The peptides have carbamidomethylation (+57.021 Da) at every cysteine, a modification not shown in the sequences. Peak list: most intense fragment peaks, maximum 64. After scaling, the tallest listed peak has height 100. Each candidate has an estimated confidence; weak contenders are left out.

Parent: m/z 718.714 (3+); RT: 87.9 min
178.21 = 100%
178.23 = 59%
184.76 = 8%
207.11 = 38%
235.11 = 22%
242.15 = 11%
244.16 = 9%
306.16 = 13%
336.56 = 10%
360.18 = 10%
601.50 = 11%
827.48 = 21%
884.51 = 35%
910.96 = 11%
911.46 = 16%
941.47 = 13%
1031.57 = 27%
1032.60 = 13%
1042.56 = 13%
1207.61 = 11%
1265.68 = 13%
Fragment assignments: {"y7": 827.48, "y8 +G": 884.51, "y9 +F": 1031.57, "y11 +SF": 1265.68, "b2 +SF": 235.11, "a2": 207.11}
Potential peptides:
1. SFIGQNK[+114.0429]SFFGPLELVEK (confidence 90%)
Calculated mass: 2153.1157 Da
Backbone bonds with an ion: 5 of 17
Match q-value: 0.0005
Stretches of unproven order: S1-F2, I3-K7, S8-F9, P12-K18

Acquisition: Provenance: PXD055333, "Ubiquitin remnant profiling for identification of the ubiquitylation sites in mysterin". The sample material stems from Homo sapiens. Sample conditions: strain: HEK293T; material: cells; extract: K-ε-GG ubiquitin remnant peptide enrichment. The proteins underwent trypsin digestion. Instrument used: Orbitrap Fusion Lumos. Fragmentation used: HCD.